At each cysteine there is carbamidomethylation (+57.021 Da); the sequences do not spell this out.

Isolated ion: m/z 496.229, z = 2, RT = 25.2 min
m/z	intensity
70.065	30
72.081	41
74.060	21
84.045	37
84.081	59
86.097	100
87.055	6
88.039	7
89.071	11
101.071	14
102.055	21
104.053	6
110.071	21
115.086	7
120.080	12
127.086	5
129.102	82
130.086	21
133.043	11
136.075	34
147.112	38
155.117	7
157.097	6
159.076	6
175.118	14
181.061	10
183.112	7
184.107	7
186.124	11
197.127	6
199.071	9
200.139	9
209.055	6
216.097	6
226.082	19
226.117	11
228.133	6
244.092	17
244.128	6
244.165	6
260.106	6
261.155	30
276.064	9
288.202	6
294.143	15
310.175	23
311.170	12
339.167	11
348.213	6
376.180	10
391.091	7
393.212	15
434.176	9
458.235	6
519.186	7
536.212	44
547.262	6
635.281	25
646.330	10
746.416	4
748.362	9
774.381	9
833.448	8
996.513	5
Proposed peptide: ENLVCDNK [very strong]
PTMs: only the fixed ones | Monoisotopic mass: 990.4440 Da | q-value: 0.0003 | Precursor neutral mass: 990.443 Da | Residues whose order the peaks leave open: E1-N2
Ions assigned:
70.065	30	?
72.081	41	imm(V)
74.060	21	?
84.045	37	imm(E-H2O)
84.081	59	imm(K-NH3)
86.097	100	imm(L/I)
87.055	6	imm(N)
88.039	7	imm(D)
89.071	11	?
101.071	14	?
102.055	21	a(1)
104.053	6	?
110.071	21	?
115.086	7	?
120.080	12	?
127.086	5	?
129.102	82	y(1)-H2O
130.086	21	y(1)-NH3
133.043	11	imm(C(cam))
136.075	34	?
147.112	38	y(1)
155.117	7	?
157.097	6	?
159.076	6	?
175.118	14	?
181.061	10	?
183.112	7	?
184.107	7	?
186.124	11	?
197.127	6	?
199.071	9	?
200.139	9	?
209.055	6	?
216.097	6	a(2)
226.082	19	b(2)-H2O
226.117	11	?
228.133	6	?
244.092	17	b(2)
244.128	6	y(2)-NH3
244.165	6	?
260.106	6	?
261.155	30	y(2)
276.064	9	?
288.202	6	?
294.143	15	?
310.175	23	?
311.170	12	?
339.167	11	b(3)-H2O
348.213	6	?
376.180	10	y(3)
391.091	7	?
393.212	15	?
434.176	9	?
458.235	6	?
519.186	7	y(4)-NH3
536.212	44	y(4)
547.262	6	?
635.281	25	y(5)
646.330	10	?
746.416	4	?
748.362	9	y(6)
774.381	9	?
833.448	8	?
996.513	5	?

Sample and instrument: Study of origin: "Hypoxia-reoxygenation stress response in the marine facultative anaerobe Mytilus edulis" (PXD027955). The origin of the sample is Mytilus edulis. Experimental condition: material: digestive gland mitochondria; extract: phosphoprotein enrichment; treatment: hypoxia-reoxygenation (10 min anoxia, 15 min reoxygenation). The proteins had been digested by trypsin. Spectra were acquired on Q Exactive.